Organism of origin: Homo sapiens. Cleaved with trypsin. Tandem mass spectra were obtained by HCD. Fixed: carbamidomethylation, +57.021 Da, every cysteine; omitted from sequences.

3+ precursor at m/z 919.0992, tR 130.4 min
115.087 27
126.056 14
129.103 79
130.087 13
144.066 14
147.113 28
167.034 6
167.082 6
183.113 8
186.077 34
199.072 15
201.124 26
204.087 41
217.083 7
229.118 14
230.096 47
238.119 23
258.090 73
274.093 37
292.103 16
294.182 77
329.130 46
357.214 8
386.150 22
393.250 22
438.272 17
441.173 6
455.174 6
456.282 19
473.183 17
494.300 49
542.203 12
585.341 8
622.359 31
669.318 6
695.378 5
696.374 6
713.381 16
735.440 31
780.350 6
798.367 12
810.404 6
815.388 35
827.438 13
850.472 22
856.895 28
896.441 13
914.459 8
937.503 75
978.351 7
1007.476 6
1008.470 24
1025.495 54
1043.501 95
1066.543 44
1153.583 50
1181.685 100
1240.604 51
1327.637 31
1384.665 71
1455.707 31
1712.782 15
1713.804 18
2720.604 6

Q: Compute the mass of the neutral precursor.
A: It is 2754.276 Da, since (m/z − 1.00728) × 3 gives that value.

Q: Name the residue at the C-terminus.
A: Lysine, written K.

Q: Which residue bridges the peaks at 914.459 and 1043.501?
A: The gap amounts to 129.042; the matching residue is glutamate (E) at residue mass 129.043.

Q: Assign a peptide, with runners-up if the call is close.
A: EVKVEQNSEPCAGSSSESDLQTVFK
Estimated confidence: 0.99
Not ruled out: none

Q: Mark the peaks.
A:
| m/z | ion |
|---|---|
| 147.113 | y1 |
| 294.182 | y2 |
| 393.250 | y3 |
| 494.300 | y4 |
| 622.359 | y5 |
| 735.440 | y6 |
| 850.472 | y7 |
| 937.503 | y8 |
| 1066.543 | y9 |
| 1153.583 | y10 |
| 1240.604 | y11 |
| 1327.637 | y12 |
| 1384.665 | y13 |
| 1455.707 | y14 |
| 1712.782 | y16 |
| 856.895 | y16++ |
| 229.118 | b2 |
| 357.214 | b3 |
| 456.282 | b4 |
| 713.381 | b6 |
| 914.459 | b8 |
| 1043.501 | b9 |
| 129.103 | y1-H2O |
| 130.087 | y1-NH3 |
| 438.272 | b4-H2O |
| 695.378 | b6-H2O |
| 810.404 | b7-NH3 |
| 896.441 | b8-H2O |
| 1025.495 | b9-H2O |
| 201.124 | a2 |
| 199.072 | internal SE-H2O |
| 217.083 | internal SE |
| 230.096 | internal PC-CO |
| 258.090 | internal PC |
| 329.130 | internal PCA |
| 386.150 | internal PCAG |
| 473.183 | internal PCAGS |

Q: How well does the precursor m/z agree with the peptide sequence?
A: m/z calculated: 919.0957. Resulting error: +3.8 ppm.

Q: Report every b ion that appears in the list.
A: b2, b3, b4, b6, b8 and b9.

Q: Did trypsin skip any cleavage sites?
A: Cleavage was missed after K3, for a total of 1.

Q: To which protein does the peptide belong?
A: Putative E3 ubiquitin-protein ligase UBR7 (UBR7, Q8N806), residues 250 to 274.